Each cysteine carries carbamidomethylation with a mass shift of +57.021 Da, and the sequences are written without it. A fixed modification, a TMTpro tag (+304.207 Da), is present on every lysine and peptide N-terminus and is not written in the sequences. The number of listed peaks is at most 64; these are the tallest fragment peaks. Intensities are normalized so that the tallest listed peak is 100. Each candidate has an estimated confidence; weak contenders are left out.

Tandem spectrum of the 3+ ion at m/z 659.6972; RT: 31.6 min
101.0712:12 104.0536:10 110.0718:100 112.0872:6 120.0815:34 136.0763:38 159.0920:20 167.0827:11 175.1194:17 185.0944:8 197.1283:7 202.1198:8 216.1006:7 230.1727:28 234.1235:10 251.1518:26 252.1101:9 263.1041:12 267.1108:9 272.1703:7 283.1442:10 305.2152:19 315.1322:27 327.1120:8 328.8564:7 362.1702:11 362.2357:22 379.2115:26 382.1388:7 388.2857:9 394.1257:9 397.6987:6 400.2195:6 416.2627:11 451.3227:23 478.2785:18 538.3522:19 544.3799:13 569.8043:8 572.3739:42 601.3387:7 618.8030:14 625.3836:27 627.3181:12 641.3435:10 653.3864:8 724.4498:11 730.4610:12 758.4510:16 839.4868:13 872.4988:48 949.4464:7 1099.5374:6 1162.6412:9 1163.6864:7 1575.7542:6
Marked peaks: 451.3227 y1; 538.3522 y2; 625.3836 y3; 724.4498 y4; 839.4868 y5; 362.2357 b1; 572.3739 b3; 758.4510 b4; 872.4988 b5; 569.8043 b7²⁺; 627.3181 b8²⁺; 618.8030 b8-NH3²⁺; 544.3799 a3; 730.4610 a4; 252.1101 internal-NH; 267.1108 internal-HE; 382.1388 internal-HED; 110.0718 Imm-H; 159.0920 Imm-W; 305.2152 tag ion
Call: GPLWNHEDVSSK, near certain
PTMs: only the fixed ones | Formula: C76[13C]14H139N19[15N]4O26 | Precursor error: +4.3 ppm | Intensity explained: 50% | Bonds covered: 9 of 11 | Protein: FRY like transcription coactivator (Fryl, F8VQ05) | Residues: 1764-1775 | Order not fixed by the main ion series: P2-L3, H6-E7

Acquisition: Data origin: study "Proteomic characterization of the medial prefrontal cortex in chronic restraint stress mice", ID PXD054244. Biological source: Mus musculus. The sample: material: medial prefrontal cortex. Protein digestion was performed with trypsin. Data were collected on Orbitrap Fusion Lumos.